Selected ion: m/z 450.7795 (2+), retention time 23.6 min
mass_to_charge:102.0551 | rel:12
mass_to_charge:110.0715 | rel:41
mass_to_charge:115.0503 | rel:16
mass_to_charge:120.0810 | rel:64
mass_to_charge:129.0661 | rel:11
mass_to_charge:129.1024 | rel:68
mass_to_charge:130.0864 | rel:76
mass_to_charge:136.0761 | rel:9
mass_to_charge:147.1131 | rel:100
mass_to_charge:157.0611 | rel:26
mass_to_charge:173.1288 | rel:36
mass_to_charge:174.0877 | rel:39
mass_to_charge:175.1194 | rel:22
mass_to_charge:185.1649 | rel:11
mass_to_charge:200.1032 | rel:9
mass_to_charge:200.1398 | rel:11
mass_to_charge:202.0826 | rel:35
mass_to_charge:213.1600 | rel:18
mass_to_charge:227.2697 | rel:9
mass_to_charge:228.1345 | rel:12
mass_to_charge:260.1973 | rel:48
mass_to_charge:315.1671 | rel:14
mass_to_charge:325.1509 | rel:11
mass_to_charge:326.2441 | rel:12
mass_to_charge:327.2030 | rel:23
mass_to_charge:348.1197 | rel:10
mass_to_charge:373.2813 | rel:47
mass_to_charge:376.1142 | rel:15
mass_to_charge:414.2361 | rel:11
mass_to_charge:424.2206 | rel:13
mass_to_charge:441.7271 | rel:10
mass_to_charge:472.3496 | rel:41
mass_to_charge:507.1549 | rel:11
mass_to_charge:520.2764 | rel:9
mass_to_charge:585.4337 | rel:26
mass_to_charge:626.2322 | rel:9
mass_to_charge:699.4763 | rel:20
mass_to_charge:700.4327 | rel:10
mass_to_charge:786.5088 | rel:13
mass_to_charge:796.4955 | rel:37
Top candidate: NSNIVLLK
Reliability: high
Lower-ranked matches: -
Mods: none | Calculated mass: 899.5440 Da | Mass error: +0.5 ppm | Bonds covered: 7 of 7 | Measured neutral mass: 899.544 Da | Stretches of unproven order: none
Fragment ions:
147.11: y1+
130.09: y1-NH3+
129.10: y1-H2O+
260.20: y2+
373.28: y3+
472.35: y4+
174.09: a2+
202.08: b2+
585.43: y5+
327.20: int NIV
699.48: y6+
213.16: int IV
315.17: int SNI
786.51: y7+
326.24: int IVL
228.13: int NI
414.24: int SNIV
185.16: int IV-CO
200.14: int NI-CO

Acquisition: The protease used was trypsin. The peptide ions were fragmented by HCD.